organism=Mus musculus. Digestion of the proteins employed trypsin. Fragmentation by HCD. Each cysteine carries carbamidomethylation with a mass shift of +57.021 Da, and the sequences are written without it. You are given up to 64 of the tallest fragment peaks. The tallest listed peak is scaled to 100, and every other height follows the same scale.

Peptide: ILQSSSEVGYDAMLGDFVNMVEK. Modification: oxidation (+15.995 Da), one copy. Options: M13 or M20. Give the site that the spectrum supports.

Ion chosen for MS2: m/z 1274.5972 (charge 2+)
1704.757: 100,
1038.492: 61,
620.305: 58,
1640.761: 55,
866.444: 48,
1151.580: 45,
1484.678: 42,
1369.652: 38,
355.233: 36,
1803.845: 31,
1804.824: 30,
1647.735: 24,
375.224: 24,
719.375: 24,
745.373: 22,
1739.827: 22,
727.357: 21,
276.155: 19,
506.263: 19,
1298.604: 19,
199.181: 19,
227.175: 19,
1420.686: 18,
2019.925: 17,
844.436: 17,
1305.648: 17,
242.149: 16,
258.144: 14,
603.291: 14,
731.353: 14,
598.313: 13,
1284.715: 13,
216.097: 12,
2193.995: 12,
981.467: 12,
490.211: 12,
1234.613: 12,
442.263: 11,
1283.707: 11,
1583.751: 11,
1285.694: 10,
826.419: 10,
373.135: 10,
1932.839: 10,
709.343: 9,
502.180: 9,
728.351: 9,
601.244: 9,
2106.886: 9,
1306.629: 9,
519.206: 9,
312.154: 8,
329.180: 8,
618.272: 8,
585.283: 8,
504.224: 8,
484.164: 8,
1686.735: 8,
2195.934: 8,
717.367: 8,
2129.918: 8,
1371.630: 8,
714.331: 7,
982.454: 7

With the modification at M13, the peptide reads ILQSSSEVGYDAM[Oxidation]LGDFVNMVEK. M13 fits y5 at 620.305, y7 at 866.444 and y9 at 1038.492; the alternative, M20, fails to.

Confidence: 99%
Peak identities: a2 199.18, internal-QS 216.10, b2 227.18, internal-LQ 242.15, y2-18 258.14, y2 276.16, internal-LQS 329.18, b3 355.23, y3 375.22, b4 442.26, y4 506.26, b6-18 598.31, y5 620.31, y6 719.38, b7-18 727.36, b7-17 728.35, b7 745.37, b8-18 826.42, b8 844.44, y7 866.44, y8 981.47, y9 1038.49, y10 1151.58, y11-64 1234.61, y11 1298.60, y12-64 1305.65, y12 1369.65, y13-64 1420.69, y13 1484.68, y15-64 1640.76, y14 1647.74, y15-18 1686.74, y15 1704.76, y16-64 1739.83, y16 1803.85, y18 2019.93